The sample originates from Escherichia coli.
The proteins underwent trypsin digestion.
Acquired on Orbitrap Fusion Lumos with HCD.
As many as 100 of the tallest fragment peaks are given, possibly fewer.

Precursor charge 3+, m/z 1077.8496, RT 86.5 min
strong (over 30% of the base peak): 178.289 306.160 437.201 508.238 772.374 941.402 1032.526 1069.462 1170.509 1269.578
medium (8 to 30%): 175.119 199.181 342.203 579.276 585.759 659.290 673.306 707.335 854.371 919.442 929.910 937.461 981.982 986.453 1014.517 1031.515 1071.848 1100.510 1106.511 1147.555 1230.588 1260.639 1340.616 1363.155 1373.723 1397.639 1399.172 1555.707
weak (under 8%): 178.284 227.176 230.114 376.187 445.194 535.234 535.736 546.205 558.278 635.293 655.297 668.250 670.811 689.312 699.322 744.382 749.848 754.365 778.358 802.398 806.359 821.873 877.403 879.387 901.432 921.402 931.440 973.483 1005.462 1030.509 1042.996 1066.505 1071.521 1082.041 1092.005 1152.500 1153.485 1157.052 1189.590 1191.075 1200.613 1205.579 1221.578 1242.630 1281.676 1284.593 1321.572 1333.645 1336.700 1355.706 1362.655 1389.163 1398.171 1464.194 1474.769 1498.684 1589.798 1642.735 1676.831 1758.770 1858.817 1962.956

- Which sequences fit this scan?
  LLDSEDVFIDLLTDSGTGAVTQSM[Oxidation]QAAMMR (99%)

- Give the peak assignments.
  y1+ (175.119); y2+ (306.160); y3+ (437.201); y4+ (508.238); y5+ (579.276); y6+ (707.335); y7+ (854.371); y8+ (941.402); y9+ (1069.462); y9++ (535.234); y10+ (1170.509); y10++ (585.759); y11+ (1269.578); y11++ (635.293); y12+ (1340.616); y12++ (670.811); y13+ (1397.639); y13++ (699.322); y14+ (1498.684); y14++ (749.848); y15+ (1555.707); y15++ (778.358); y16+ (1642.735); y16++ (821.873); y17++ (879.387); y18+ (1858.817); y18++ (929.910); y19++ (986.453); y20++ (1042.996); y21++ (1100.510); y22++ (1157.052); y23++ (1230.588); b2+ (227.176); b3+ (342.203); b5+ (558.278); b6+ (673.306); b7+ (772.374); b8+ (919.442); b9+ (1032.526); b10+ (1147.555); b11+ (1260.639); b12+ (1373.723); b13+ (1474.769); b14+ (1589.798); b15+ (1676.831); b19+ (1962.956); y8-CH4SO+ (877.403); y9-CH4SO+ (1005.462); y10-CH4SO+ (1106.511); y10-H2O+ (1152.500); y10-NH3+ (1153.485); y11-CH4SO+ (1205.579); y13-CH4SO+ (1333.645); y18-NH3++ (921.402); y21-NH3++ (1092.005); y23-H2O++ (1221.578); b6-H2O+ (655.297); b7-H2O+ (754.365); b8-H2O+ (901.432); b9-H2O+ (1014.517); b11-H2O+ (1242.630); b12-H2O+ (1355.706); a2+ (199.181); a7+ (744.382); prec-H2O+++ (1071.848); int(TQ) (230.114); int(FID) (376.187); int(LDSE) (445.194); y9++ isotope (535.736)